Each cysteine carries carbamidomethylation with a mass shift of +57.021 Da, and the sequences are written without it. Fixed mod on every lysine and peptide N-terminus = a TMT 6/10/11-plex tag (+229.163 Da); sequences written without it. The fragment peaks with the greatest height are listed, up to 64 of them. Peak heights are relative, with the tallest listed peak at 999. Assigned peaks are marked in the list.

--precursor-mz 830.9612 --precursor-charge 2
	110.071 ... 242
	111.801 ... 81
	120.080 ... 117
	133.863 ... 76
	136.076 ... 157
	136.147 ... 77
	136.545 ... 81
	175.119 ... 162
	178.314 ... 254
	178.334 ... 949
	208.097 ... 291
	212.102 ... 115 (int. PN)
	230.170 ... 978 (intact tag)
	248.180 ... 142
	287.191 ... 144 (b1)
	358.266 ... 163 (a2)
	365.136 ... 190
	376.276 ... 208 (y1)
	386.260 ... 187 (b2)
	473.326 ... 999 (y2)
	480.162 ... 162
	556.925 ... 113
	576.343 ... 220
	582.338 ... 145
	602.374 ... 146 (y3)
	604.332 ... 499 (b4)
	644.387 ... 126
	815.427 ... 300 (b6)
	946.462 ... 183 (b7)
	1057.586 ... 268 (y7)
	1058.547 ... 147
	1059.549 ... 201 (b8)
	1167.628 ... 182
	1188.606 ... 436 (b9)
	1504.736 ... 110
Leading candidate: GVSMPNMLEPK (confident, 99%)
Calculated monoisotopic mass: 1659.9094 Da
Intensity explained: 55%
Source protein: Actin-binding LIM protein 1 (ABLIM1, O14639)
Location: 704-714
Observed mass: 1659.908 Da
Stretches of unproven order: S3-M4, P5-N6

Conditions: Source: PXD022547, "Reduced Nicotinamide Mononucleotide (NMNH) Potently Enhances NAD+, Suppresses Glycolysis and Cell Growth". The sample material stems from Homo sapiens. The sample: material: cultured cells. The enzyme used for digestion was trypsin. Instrument: Orbitrap Fusion Lumos; fragmentation: HCD.